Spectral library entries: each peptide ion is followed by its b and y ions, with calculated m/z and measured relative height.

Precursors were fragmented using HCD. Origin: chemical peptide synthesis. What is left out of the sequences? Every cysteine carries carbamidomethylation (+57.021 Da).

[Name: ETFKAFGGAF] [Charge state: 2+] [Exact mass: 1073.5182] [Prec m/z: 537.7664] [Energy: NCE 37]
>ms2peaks
166.086 = 999 [y1]
231.098 = 30 [b2]
237.123 = 120 [y2]
498.235 = 20 [y5]
577.298 = 30 [b5]
697.367 = 30 [y7]
844.435 = 20 [y8]
$$$$

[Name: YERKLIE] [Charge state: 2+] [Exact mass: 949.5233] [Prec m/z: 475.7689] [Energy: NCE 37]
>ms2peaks
148.060 = 521 [y1]
261.145 = 250 [y2]
293.113 = 65 [b2]
345.700 = 673 [b5++]
394.237 = 43 [y6++]
402.242 = 130 [b6++]
449.214 = 206 [b3]
577.309 = 999 [b4]
658.425 = 195 [y5]
690.393 = 912 [b5]
787.467 = 271 [y6]
803.477 = 109 [b6]
$$$$

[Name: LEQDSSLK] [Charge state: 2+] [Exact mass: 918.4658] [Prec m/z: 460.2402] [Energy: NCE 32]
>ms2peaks
147.113 = 749 [y1]
243.134 = 529 [b2]
347.229 = 130 [y3]
434.261 = 340 [y4]
549.288 = 330 [y5]
677.346 = 999 [y6]
806.389 = 689 [y7]
$$$$

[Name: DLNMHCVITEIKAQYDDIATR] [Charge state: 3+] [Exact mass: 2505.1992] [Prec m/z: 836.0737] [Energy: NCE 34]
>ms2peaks
175.119 = 200 [y1]
229.118 = 240 [b2]
276.167 = 60 [y2]
343.161 = 260 [b3]
347.204 = 100 [y3]
435.683 = 20 [b7++]
460.288 = 460 [y4]
542.749 = 40 [b9++]
575.315 = 320 [y5]
590.801 = 190 [y10++]
607.271 = 30 [b10++]
611.261 = 190 [b5]
647.344 = 80 [y11++]
690.342 = 190 [y6]
762.389 = 60 [y13++]
763.379 = 60 [b13++]
771.291 = 240 [b6]
818.931 = 30 [y14++]
827.408 = 50 [b14++]
853.405 = 460 [y7]
870.360 = 290 [b7]
948.480 = 80 [y16++]
966.453 = 40 [b16++]
981.464 = 420 [y8]
983.444 = 310 [b8]
1017.010 = 80 [y17++]
1052.501 = 999 [y9]
1082.530 = 40 [y18++]
1084.491 = 50 [b9]
1180.596 = 370 [y10]
1213.534 = 210 [b10]
1293.680 = 80 [y11]
1326.618 = 110 [b11]
1422.722 = 30 [y12]
1523.770 = 80 [y13]
1636.854 = 40 [y14]
1735.922 = 30 [y15]
$$$$

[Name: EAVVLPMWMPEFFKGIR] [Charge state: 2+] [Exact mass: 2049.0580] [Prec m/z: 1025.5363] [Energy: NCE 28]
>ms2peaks
175.119 = 30 [y1]
201.087 = 140 [b2]
300.155 = 609 [b3]
345.224 = 40 [y3]
399.224 = 729 [b4]
473.319 = 10 [y4]
497.279 = 10 [y8++]
512.308 = 290 [b5]
609.361 = 30 [b6]
620.388 = 10 [y5]
655.839 = 60 [y10++]
721.360 = 20 [y11++]
740.401 = 10 [b7]
767.456 = 40 [y6]
769.886 = 649 [y12++]
826.428 = 240 [y13++]
875.962 = 90 [y14++]
925.496 = 30 [y15++]
926.480 = 60 [b8]
993.552 = 490 [y8]
1057.521 = 40 [b9]
1124.592 = 200 [y9]
1310.671 = 130 [y10]
1441.712 = 60 [y11]
1538.765 = 999 [y12]
1651.849 = 70 [y13]
$$$$